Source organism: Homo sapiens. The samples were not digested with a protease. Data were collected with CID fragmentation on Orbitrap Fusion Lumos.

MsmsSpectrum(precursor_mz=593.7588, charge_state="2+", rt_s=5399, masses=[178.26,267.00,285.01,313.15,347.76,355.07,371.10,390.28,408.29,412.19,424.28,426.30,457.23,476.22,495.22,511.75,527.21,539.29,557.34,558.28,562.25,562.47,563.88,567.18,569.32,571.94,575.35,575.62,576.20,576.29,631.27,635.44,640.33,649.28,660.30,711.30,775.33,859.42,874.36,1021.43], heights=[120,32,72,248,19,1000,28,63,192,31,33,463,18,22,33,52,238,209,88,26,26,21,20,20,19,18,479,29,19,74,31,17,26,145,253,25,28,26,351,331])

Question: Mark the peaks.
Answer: 313.15 = y2 +FF, 476.22 = y3 +Y, 660.30 = y5 +PS, 775.33 = y6 +D, 412.19 = b3 +FYT, 527.21 = b4 +D, 711.30 = b6 +PS, 874.36 = b7 +Y, 1021.43 = b8 +F

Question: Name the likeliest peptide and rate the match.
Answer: FYTDPSYFF
Reliability: near certain

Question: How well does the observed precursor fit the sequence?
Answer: The error is +1.0 ppm relative to the theoretical m/z of 593.7582.

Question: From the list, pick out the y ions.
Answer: y2, y3, y5 and y6.

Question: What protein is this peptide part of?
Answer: Actin-binding protein WASF2 (WASF2, Q9Y6W5), residues 149 to 157 (other genes whose proteins hold it: 1).

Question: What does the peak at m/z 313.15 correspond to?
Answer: m/z 313.15 is y2: the last 2 residues (FF), charge 1+.